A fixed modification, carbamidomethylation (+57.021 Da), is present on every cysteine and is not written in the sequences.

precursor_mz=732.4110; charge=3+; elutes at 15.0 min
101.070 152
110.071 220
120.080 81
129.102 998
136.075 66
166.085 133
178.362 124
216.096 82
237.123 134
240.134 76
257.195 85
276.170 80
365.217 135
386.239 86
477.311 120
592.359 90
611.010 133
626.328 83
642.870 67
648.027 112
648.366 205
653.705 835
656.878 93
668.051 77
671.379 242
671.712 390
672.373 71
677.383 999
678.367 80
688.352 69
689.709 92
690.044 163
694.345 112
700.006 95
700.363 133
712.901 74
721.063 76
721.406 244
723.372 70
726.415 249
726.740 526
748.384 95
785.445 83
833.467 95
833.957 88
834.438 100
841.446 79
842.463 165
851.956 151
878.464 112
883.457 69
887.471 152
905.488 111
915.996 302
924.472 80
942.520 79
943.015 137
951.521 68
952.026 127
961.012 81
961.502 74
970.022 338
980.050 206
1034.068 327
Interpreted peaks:
  129.102 b2^2+
  726.740 prec-NH3^3+
  970.022 y16^2+
  1034.068 y17^2+
  915.996 b15^2+
  726.415 prec-H2O^3+
  721.406 b12^2+
  980.050 b16^2+
  648.366 b11-NH3^2+
  842.463 b14^2+
  690.044 y17^3+ iso1
  365.217 y3
  237.123 y2
  166.085 y1
  477.311 b8^2+
  905.488 y15^2+
  833.467 b14-H2O^2+
  656.878 b11^2+
  689.709 y17^3+
  592.359 b10^2+
  833.957 b14-NH3^2+
  386.239 b3
  257.195 b2
  626.328 y5
  785.445 b13^2+
  961.012 y16-H2O^2+
  120.080 imm(F)
  276.170 internal FK
  841.446 y14^2+
  961.502 y16-NH3^2+
  712.901 b12-NH3^2+
  883.457 y7
Candidate: KKEKARVITEEEKNFKAF
Probability: 99%
Mods: none
Elemental formula: C99H163N27O29
Monoisotopic mass: 2194.2110 Da
Precursor error: +0.1 ppm
Share of listed intensity explained: 51%
Backbone bonds with an ion: 13 of 17
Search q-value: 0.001
Protein match: Large ribosomal subunit protein eL13 (RPL13, P26373)
Observed mass: 2194.211 Da
Order not shown by the fragments: A5-I8, T9-E10

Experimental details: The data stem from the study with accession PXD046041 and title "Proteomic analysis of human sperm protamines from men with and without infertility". Sampled organism(s): Homo sapiens. The sample: material: sperm; extract: acid-extracted protamines, gel bands of protamine 1 and 2. Enzymatic digestion was performed using chymotrypsin. Note that the instrument was Orbitrap Fusion Lumos.